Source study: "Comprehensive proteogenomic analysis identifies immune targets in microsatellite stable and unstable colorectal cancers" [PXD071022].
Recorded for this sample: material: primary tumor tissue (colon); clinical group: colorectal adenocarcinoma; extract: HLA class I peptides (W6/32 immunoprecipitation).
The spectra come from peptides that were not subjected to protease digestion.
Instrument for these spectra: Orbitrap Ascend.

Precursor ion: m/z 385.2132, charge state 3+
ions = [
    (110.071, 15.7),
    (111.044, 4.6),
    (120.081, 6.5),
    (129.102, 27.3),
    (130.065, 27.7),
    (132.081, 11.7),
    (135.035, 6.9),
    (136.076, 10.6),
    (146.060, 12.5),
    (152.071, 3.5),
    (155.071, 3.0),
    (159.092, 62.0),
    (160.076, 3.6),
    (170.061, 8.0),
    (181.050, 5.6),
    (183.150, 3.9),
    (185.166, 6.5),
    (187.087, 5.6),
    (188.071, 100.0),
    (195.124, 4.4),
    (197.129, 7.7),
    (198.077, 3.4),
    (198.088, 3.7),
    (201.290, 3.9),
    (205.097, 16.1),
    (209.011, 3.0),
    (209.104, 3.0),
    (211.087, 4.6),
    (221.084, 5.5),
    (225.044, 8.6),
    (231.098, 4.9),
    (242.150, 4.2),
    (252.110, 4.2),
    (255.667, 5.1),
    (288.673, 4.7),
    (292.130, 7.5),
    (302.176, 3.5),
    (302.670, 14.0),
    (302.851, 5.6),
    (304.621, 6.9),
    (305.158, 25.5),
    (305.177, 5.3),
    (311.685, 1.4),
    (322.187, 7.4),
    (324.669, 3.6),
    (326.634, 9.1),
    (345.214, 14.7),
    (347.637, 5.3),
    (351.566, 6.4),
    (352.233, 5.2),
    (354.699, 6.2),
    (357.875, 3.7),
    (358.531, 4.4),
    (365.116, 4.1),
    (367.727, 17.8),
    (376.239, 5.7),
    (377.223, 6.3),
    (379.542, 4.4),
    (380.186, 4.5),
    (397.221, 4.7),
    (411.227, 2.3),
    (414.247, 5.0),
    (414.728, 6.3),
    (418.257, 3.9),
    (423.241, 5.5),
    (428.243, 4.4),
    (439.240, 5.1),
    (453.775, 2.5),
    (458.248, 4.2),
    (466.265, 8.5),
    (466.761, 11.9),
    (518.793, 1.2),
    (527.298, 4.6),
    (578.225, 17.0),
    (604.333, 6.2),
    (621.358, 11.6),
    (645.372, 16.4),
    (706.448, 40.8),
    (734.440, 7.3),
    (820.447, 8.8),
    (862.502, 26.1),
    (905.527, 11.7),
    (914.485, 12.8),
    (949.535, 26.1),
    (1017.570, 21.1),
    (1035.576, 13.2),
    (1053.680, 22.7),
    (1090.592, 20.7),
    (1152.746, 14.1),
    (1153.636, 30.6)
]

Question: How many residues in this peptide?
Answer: A total of 9 residues.

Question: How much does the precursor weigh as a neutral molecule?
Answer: The neutral mass is 1152.618 Da, from (m/z − 1.00728) × 3.

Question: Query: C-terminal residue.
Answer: Tryptophan, written W.

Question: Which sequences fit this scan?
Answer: KARHQIQSW (confidence 98%)

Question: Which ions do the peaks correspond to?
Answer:
imm(H): 110.071
imm(W): 159.092
y_1-H2O: 187.087
y_1: 205.097
y_2: 292.130
b_5-H2O^2: 302.176
b_5-NH3^2: 302.670
b_6^2: 367.727
b_7-NH3^2: 423.241
b_8-H2O^2: 466.265
b_8-NH3^2: 466.761
b_5-NH3: 604.333
b_5: 621.358
a_6: 706.448
b_6: 734.440
b_7: 862.502
b_8: 949.535

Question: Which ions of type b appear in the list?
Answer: b5, b6, b7 and b8.